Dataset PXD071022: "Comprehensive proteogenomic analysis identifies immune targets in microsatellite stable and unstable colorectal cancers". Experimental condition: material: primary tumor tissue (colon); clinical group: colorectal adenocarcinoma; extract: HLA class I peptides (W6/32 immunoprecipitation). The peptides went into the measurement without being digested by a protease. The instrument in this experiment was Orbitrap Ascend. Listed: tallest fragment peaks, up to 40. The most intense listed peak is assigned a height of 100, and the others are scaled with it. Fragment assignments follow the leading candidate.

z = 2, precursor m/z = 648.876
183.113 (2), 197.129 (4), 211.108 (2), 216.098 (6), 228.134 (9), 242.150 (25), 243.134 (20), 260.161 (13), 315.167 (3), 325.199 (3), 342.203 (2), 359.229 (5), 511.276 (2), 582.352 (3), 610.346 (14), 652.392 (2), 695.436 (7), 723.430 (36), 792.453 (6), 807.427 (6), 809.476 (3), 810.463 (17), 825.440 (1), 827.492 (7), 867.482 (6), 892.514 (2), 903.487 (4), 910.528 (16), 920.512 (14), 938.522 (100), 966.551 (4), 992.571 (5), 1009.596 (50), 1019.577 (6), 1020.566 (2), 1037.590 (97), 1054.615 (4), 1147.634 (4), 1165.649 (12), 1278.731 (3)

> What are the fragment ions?
938.522	b8
1037.590	b9
1009.596	a9
723.430	b6
242.150	y2-H2O
243.134	y2-NH3
810.463	b7
910.528	a8
610.346	b5
920.512	b8-H2O
260.161	y2
1165.649	b10
228.134	internal QV
695.436	a6
1019.577	b9-H2O
216.098	internal SQ
792.453	b7-H2O
359.229	y3
1147.634	b10-H2O
315.167	internal SQV
582.352	a5
325.199	b3
342.203	y3-NH3
511.276	b4
1020.566	b9-NH3
652.392	internal PRWVL

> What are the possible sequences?
APRWVLSQVQL
Reliability: 0.99
Other candidates: n/a